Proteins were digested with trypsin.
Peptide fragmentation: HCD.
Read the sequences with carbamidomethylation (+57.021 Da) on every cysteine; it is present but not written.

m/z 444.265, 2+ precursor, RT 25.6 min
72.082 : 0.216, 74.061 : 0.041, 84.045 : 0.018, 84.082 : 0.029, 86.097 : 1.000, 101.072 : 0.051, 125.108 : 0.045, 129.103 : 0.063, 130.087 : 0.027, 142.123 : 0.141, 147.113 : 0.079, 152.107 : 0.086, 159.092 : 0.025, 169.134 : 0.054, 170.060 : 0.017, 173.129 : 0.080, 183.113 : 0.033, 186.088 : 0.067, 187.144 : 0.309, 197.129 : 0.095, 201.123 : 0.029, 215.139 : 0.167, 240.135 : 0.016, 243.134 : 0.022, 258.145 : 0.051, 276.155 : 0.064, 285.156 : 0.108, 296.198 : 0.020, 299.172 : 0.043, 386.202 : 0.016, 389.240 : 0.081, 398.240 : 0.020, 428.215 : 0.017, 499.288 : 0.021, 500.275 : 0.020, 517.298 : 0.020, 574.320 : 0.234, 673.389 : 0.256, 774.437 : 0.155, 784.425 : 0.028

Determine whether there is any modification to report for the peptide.
The answer is no.

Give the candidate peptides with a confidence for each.
LTVGQLEK (confidence 0.99)

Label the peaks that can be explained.
* 72.082 = V immonium
* 74.061 = T immonium
* 84.045 = E-H2O immonium
* 84.082 = K-NH3 immonium
* 86.097 = L/I immonium
* 101.072 = Q immonium
* 129.103 = y(1)-H2O
* 130.087 = y(1)-NH3
* 147.113 = y(1)
* 173.129 = TV-CO internal
* 183.113 = TV-H2O internal
* 186.088 = GQ internal
* 187.144 = a(2)
* 197.129 = b(2)-H2O
* 201.123 = TV internal
* 215.139 = b(2)
* 243.134 = LE internal
* 258.145 = y(2)-H2O
* 276.155 = y(2)
* 285.156 = VGQ internal
* 296.198 = b(3)-H2O
* 299.172 = GQL internal
* 386.202 = TVGQ internal
* 389.240 = y(3)
* 398.240 = VGQL internal
* 428.215 = GQLE internal
* 499.288 = b(5)
* 500.275 = y(4)-NH3
* 517.298 = y(4)
* 574.320 = y(5)
* 673.389 = y(6)
* 774.437 = y(7)